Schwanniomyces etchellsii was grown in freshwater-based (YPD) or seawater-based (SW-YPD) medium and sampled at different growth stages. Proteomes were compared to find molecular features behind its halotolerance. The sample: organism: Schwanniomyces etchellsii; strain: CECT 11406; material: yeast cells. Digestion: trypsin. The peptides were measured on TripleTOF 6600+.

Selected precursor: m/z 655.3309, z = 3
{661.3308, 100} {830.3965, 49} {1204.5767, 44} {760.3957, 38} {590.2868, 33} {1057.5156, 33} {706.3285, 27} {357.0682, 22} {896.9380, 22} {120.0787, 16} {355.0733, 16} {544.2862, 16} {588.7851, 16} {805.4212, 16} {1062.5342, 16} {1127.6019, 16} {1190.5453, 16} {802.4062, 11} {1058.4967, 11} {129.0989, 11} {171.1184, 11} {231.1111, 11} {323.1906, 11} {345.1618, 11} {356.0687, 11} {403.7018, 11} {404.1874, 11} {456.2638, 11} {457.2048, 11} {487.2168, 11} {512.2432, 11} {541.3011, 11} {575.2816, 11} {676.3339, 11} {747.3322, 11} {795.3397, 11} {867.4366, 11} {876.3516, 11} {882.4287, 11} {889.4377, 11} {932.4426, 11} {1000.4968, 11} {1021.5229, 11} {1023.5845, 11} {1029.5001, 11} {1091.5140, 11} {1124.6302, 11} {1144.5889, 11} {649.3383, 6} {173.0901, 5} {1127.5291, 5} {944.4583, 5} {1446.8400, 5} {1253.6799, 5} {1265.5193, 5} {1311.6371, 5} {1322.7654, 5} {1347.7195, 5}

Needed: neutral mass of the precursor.
(m/z − 1.00728) × 3 = 1962.971 Da.

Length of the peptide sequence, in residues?
Peptide length = 19 residues.

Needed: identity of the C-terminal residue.
R = arginine.

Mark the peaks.
- imm(F), 120.08
- y3, 404.19
- y5, 590.29
- prec-H2O+++, 649.34
- y6, 661.33
- y7, 760.40
- b8, 830.40
- y17++, 867.44
- y8-H2O, 889.44
- b10, 1000.50
- y10, 1021.52
- b11, 1057.52
- b12, 1204.58

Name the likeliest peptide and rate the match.
MVGDREAAIGGFVASVNDR
Confidence: 90%

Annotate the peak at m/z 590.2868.
That peak, m/z 590.2868, is y5: the last 5 residues (SVNDR), charge 1+.

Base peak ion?
What appears at m/z 661.3308 is y6, namely the last 6 residues (ASVNDR), charge 1+.

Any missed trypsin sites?
1, on the C-terminal side of R5.